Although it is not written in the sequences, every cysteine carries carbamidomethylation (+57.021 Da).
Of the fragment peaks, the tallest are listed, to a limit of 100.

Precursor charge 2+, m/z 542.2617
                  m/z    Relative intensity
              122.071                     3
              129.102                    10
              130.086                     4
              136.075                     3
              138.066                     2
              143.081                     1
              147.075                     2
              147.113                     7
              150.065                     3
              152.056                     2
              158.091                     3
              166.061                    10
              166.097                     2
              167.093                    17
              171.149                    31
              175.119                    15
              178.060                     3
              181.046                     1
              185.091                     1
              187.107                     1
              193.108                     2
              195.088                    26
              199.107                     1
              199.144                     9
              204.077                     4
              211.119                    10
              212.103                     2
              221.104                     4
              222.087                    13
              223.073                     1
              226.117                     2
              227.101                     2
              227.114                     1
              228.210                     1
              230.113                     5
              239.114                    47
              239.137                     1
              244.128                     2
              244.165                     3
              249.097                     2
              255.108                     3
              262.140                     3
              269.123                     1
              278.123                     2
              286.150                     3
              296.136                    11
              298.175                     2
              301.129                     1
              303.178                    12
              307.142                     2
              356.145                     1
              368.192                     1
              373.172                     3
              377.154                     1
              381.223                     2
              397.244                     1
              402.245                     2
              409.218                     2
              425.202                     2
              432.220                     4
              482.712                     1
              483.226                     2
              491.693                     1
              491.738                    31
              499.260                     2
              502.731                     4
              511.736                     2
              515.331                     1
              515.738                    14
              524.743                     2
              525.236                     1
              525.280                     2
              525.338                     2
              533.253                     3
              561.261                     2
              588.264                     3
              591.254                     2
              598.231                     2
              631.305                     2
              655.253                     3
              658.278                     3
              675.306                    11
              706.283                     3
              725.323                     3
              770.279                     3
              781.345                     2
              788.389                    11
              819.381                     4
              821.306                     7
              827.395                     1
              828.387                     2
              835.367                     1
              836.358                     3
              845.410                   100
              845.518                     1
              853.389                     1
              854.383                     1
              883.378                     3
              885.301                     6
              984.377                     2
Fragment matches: 845.410 -> y7, 239.114 -> b2, 491.738 -> y8 2+, 195.088 -> int. HG, 167.093 -> int. HG-CO, 175.119 -> y1, 303.178 -> y2, 788.389 -> y6, 296.136 -> b3, 675.306 -> y5, 211.119 -> a2, 221.104 -> b2-H2O, 432.220 -> y3, 658.278 -> y5-NH3, 286.150 -> y2-NH3, 533.253 -> p-H2O 2+, 158.091 -> y1-NH3, 828.387 -> y7-NH3, 278.123 -> b3-H2O, 561.261 -> y4, 483.226 -> y8-NH3 2+, 409.218 -> b4, 381.223 -> a4, 781.345 -> b7, 827.395 -> y7-H2O
Candidates: {"THGLNEEQR": "99%"}
Modified residues: none
Precursor mass error: -1.5 ppm
Share of listed intensity explained: 57%
Bonds covered: 8 of 8
Source protein: Importin-7 (IPO7, O95373)
Protein positions: 981-989
Neutral mass: 1082.509 Da
Specificity: one end was not made by the enzyme
Order not fixed by the main ion series: none

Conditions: The sample was taken from Homo sapiens. Sample details: strain: MOLM-14; material: cells; genotype: NRAS G12C; extract: multiplexed kinase inhibitor bead enrichment. Protease used: trypsin. Acquisition: HCD on Q Exactive HF.